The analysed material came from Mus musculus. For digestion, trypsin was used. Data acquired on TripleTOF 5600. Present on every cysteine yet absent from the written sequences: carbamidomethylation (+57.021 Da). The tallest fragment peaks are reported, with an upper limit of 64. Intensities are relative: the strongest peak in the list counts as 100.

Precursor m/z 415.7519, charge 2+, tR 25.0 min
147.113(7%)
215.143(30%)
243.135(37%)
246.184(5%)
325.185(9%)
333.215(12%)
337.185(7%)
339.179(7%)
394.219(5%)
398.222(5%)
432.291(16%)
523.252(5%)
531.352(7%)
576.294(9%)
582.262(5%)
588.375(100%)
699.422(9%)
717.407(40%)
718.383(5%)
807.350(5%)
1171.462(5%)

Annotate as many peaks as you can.
y1 +K = 147.113; y2 +V = 246.184; y3 +S = 333.215; y5 +VV = 531.352; y6 +G = 588.375; y7 +E = 717.407; b2 +LE = 243.135; a2 = 215.143

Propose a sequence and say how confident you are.
  LEGVVSVK [confident]